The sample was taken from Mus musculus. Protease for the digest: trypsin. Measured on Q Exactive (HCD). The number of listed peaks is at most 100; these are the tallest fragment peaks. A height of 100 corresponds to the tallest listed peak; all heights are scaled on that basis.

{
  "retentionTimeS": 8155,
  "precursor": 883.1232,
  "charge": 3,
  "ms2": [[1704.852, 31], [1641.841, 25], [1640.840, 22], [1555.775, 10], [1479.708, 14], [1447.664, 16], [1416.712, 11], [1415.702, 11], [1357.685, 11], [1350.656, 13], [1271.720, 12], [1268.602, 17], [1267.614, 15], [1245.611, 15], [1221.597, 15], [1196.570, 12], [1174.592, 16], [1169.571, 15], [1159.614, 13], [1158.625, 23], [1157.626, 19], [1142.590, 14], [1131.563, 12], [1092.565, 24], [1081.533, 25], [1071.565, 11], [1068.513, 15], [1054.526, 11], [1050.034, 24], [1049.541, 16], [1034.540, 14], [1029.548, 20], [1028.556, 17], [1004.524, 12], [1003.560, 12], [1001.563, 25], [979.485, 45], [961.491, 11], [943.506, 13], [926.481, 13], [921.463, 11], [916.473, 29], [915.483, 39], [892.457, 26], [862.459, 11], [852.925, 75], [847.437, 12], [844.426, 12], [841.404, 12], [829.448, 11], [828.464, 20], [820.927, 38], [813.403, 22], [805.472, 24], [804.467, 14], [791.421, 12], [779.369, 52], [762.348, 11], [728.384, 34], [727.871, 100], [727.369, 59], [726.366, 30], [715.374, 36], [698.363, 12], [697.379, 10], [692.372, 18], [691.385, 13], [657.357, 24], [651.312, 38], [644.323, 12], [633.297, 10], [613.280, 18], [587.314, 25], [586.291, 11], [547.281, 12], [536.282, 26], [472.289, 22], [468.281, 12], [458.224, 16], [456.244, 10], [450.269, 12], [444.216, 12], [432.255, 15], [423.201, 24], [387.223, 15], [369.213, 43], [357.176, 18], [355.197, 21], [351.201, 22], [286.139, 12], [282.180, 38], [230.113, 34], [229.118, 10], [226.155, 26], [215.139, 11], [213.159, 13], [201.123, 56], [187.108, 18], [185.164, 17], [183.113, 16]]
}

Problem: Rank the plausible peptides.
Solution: LSVSVTQLDPKEEELSLQDITM(+15.99)R, probability 99%

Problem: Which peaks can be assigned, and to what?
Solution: 183.113: b2-18; 201.123: b2; 282.180: b3-18; 355.197: int. PKE; 357.176: int. QLD; 369.213: b4-18; 387.223: b4; 423.201: y3; 458.224: int. TQLD; 468.281: b5-18; 472.289: y4-64; 536.282: y4; 587.314: y5-64; 613.280: int. PKEEE; 633.297: y5-18; 651.312: y5; 697.379: b7-18; 698.363: b7-17; 715.374: y6-64; 726.366: int. PKEEEL; 762.348: y6-17; 779.369: y6; 820.927: y14-64(2+); 852.925: y14(2+); 892.457: y7; 915.483: y8-64; 926.481: b9-17; 943.506: b9; 979.485: y8; 1049.541: y18-64(2+); 1050.034: y18-64(2+) M+1; 1081.533: y18(2+); 1092.565: y9; 1142.590: y20-64(2+); 1174.592: y20(2+); 1221.597: y10; 1267.614: y22(2+); 1350.656: y11; 1415.702: y12-64; 1416.712: y12-64 M+1; 1479.708: y12; 1555.775: b14; 1640.840: y14-64; 1641.841: y14-64 M+1; 1704.852: y14

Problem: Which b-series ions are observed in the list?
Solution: b2, b4, b9 and b14.

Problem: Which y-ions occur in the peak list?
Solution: y3, y4, y5, y6, y7, y8, y9, y10, y11, y12, y14, y18, y20 and y22.

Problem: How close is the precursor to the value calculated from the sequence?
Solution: m/z (calc) = 883.1213; error = +2.1 ppm.

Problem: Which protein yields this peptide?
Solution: Actin-binding protein WASF1 (Wasf1, Q8R5H6), residues 76 to 98.